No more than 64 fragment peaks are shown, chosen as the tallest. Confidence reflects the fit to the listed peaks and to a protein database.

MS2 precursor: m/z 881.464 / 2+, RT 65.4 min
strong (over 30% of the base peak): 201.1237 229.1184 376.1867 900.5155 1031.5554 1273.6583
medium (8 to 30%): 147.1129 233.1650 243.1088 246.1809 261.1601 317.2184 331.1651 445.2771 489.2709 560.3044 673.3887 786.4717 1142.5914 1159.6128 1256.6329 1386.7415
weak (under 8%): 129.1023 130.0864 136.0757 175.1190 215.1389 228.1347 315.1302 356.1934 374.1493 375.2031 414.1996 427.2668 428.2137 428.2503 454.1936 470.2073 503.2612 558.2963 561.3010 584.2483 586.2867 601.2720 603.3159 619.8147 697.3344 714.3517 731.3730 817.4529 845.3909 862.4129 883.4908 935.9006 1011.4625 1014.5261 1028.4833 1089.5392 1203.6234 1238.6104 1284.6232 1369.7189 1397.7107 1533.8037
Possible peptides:
1) DLFINQMNLLDQAVK - 0.99
Chemical formula: C78H128N20O24S
Calculated mass: 1760.9131 Da
Bonds covered: 13 of 14
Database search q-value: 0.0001
From protein: magnesium chelatase (chlH, P73020)
Residues: 1044-1058
Neutral mass: 1760.913 Da
What each peak is: y1 = 147.1129; y2 = 246.1809; y3 = 317.2184; y4 = 445.2771; y5 = 560.3044; y6 = 673.3887; y7 = 786.4717; y8 = 900.5155; y9 = 1031.5554; y10 = 1159.6128; y11 = 1273.6583; y12 = 1386.7415; y13 = 1533.8037; b2 = 229.1184; b3 = 376.1867; b4 = 489.2709; b5 = 603.3159; b6 = 731.3730; b7 = 862.4129; b9 = 1089.5392; y1-H2O = 129.1023; y1-NH3 = 130.0864; y4-H2O = 427.2668; y4-NH3 = 428.2503; y8-NH3 = 883.4908; y9-NH3 = 1014.5261; y10-NH3 = 1142.5914; y11-NH3 = 1256.6329; y12-NH3 = 1369.7189; b5-NH3 = 586.2867; b6-NH3 = 714.3517; b7-NH3 = 845.3909; a2 = 201.1237; int IN = 228.1347; int LF-CO = 233.1650; int NQ = 243.1088; int LF = 261.1601; int DQA = 315.1302; int INQ = 356.1934; int NQM = 374.1493; int FIN = 375.2031; int DQAV = 414.1996; int LDQA = 428.2137; int FINQ = 503.2612

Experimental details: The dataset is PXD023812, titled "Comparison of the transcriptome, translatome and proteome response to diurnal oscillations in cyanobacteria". Biological source: Synechocystis sp. PCC 6803 substr. GT-I. The proteins were cleaved with trypsin. Mass spectrometer Q Exactive HF, fragmentation HCD.